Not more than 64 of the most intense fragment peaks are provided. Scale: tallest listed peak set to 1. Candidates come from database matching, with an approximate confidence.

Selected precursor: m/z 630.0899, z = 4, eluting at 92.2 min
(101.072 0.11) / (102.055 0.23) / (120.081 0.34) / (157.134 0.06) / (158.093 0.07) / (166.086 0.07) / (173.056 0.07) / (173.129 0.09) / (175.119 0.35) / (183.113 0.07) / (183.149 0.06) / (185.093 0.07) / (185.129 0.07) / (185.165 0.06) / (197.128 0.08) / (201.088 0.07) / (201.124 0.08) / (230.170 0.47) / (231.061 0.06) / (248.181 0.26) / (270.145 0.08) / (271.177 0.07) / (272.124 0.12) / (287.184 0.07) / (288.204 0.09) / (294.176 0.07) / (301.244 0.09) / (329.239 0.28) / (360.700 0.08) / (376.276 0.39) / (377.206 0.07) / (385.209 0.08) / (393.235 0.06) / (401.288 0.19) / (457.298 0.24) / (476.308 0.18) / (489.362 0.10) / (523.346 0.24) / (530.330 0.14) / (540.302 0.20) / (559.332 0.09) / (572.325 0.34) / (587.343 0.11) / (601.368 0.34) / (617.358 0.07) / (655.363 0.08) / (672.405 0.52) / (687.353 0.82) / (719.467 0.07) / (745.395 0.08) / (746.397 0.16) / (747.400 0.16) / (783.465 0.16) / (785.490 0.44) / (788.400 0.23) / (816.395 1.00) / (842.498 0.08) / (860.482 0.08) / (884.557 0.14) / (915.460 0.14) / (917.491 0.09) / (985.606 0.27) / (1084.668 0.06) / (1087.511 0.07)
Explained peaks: 816.40 b5, 687.35 b4, 672.41 y6, 230.17 intact tag, 785.49 y7, 175.12 y1, 572.33 b3, 601.37 y5, 329.24 b1, 985.61 y9, 457.30 b2, 788.40 a5, 102.06 Imm-E, 401.29 y3, 530.33 y4, 915.46 b6, 884.56 y8, 272.12 internal-VGD, 101.07 Imm-Q, 288.20 y2, 173.13 internal-VT-28, 301.24 a1, 385.21 internal-LAAE, 201.12 internal-VT, 271.18 y2-17, 173.06 internal-GD, 1087.51 b8, 201.09 internal-AE, 183.11 internal-VT-18, 158.09 y1-17, 185.13 internal-LA, 231.06 internal-DD, 1084.67 y10, 157.13 internal-LA-28
Best match: [TMT6plex]-VQDDEVGDGTTSVTVLAAELLR (secure, 99%)
Modifications: a TMT 6/10/11-plex tag on the N-terminus; Share of listed intensity explained: 67%; Bonds covered: 17 of 21; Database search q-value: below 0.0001; Source protein: T-complex protein 1 subunit beta (Cct2, P80314); Location: 90-111; Organism: Mus musculus; Precursor neutral mass: 2516.330 Da

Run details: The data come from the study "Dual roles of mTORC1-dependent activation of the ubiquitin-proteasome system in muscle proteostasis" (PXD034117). This one is from Mus musculus. Experimental condition: material: skeletal muscle. The peptides result from digestion with trypsin. Which instrument? Q Exactive HF.